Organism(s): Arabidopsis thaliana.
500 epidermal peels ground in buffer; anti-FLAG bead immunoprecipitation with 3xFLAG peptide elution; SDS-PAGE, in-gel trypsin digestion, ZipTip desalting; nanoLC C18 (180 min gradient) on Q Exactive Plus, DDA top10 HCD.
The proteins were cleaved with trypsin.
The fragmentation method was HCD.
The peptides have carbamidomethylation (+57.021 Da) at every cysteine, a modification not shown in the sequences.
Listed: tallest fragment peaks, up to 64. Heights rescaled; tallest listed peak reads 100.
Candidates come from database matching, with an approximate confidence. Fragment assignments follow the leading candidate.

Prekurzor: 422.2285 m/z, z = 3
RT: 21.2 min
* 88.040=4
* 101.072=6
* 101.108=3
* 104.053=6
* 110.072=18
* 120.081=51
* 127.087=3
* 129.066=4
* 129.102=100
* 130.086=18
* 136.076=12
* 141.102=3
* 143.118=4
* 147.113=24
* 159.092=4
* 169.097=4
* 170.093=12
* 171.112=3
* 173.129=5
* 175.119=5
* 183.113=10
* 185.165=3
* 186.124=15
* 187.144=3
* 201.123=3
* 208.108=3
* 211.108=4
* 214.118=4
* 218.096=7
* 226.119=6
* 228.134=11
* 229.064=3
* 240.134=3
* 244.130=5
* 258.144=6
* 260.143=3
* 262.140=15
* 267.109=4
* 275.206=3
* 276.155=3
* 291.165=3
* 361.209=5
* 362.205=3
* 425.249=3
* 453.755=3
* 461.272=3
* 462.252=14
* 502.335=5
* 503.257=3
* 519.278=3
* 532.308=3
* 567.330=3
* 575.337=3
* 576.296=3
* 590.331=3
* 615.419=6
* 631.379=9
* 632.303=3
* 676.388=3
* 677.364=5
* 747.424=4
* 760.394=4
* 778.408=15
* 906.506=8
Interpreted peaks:
147.113: y_1 +K
276.155: y_2 +E
590.331: y_4 +KW
677.364: y_5 +S
778.408: y_6 +T
906.506: y_7 +K
453.755: y_7(2+)
519.278: y_8(2+) +M
576.296: y_9(2+) +N
228.134: b_2 +LN
129.102: y_1-H2O
130.086: y_1-NH3
258.144: y_2-H2O
760.394: y_6-H2O
211.108: b_2-NH3
101.108: K immonium
104.053: M immonium
159.092: W immonium
Peptide matches: {"LNMKTSKWEK": "firm"}
Modified residues: none
Calculated monoisotopic mass: 1263.6645 Da
Precursor error: -0.7 ppm
Matched intensity: 43%
Neutral mass: 1263.664 Da
Residues whose order the peaks leave open: K7-W8